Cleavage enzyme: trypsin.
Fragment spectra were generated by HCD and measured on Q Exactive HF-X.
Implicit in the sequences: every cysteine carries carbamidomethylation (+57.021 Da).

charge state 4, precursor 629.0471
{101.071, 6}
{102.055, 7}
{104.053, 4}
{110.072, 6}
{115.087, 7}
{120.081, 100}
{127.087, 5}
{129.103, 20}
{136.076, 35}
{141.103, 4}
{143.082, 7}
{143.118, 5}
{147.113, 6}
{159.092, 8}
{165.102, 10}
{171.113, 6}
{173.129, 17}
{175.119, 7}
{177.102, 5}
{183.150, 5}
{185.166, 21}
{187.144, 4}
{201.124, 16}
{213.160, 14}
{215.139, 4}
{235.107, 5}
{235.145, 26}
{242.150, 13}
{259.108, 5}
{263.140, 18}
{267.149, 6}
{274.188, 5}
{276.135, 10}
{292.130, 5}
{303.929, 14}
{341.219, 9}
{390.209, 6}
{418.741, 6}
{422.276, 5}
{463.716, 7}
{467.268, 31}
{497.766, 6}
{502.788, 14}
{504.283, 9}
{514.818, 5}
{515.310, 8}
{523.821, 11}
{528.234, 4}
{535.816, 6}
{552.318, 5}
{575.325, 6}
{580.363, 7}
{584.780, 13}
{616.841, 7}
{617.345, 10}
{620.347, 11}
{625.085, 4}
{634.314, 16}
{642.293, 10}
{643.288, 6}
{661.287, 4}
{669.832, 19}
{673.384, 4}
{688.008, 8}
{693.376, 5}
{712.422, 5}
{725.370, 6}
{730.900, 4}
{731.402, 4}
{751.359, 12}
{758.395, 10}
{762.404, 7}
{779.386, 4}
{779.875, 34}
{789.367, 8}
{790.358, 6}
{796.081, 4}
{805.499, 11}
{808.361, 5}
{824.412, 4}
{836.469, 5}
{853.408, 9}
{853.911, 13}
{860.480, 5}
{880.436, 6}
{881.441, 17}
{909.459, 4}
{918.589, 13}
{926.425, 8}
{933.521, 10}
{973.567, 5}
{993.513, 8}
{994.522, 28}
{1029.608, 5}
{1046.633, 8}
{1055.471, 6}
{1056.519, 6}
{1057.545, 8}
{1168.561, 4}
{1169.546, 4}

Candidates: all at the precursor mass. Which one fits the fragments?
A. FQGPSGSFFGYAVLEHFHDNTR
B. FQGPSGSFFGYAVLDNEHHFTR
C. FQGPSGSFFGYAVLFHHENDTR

A - FQGPSGSFFGYAVLEHFHDNTR. b and y ions that find a matching peak: 17 for A, 14 for B and 14 for C.

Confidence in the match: 99%
Peak assignments: 175.119 [y1], 390.209 [y3], 642.293 [y5], 789.367 [y6], 926.425 [y7], 463.716 [y7++], 1055.471 [y8], 528.234 [y8++], 1168.561 [y9], 584.780 [y9++], 634.314 [y10++], 669.832 [y11++], 751.359 [y12++], 779.875 [y13++], 853.408 [y14++], 276.135 [b2], 808.361 [b8], 259.108 [b2-NH3], 643.288 [b7-H2O], 790.358 [b8-H2O], 853.911 [b16-H2O++], 292.130 [int. GSF], 101.071 [immonium Q], 102.055 [immonium E], 110.072 [immonium H], 120.081 [immonium F], 136.076 [immonium Y]